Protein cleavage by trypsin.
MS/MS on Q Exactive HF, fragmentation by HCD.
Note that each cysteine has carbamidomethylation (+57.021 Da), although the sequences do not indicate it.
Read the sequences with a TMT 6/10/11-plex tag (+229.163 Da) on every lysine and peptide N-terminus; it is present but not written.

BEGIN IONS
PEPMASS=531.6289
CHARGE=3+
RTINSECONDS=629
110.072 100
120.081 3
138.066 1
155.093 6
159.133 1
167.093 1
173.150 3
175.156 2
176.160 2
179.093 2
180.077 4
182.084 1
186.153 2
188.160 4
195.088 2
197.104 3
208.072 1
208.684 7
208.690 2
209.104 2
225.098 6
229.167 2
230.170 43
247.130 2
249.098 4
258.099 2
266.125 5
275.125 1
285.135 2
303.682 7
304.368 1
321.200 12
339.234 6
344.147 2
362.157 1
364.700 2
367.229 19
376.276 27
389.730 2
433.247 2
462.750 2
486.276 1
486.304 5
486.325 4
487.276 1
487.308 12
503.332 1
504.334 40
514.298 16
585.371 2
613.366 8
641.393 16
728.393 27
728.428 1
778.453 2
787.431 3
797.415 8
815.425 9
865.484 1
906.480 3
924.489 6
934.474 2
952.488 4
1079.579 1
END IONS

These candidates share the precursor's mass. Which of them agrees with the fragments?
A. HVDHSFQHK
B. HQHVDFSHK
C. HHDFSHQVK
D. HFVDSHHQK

D
Number of matched b and y ions: 5 for A, 2 for B, 2 for C and 16 for D.

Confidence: confident, 99%
Ion assignments: immonium H (110.072); immonium F (120.081); SH-CO internal (197.104); SH internal (225.098); tag ion (230.170); HH-CO internal (247.130); HQ internal (266.125); HH internal (275.125); y3^2 (321.200); a1 (339.234); SHH-H2O internal (344.147); SHH internal (362.157); b4^2 (364.700); b1 (367.229); y1 (376.276); y4^2 (389.730); y5^2 (433.247); a2 (486.304); y2-H2O (486.325); y2-NH3 (487.308); y2 (504.334); b2 (514.298); a3 (585.371); b3 (613.366); y3 (641.393); b4 (728.393); y4 (778.453); a5 (787.431); b5-H2O (797.415); b5 (815.425); y5 (865.484); a6 (924.489); b6-H2O (934.474); b6 (952.488); y7 (1079.579)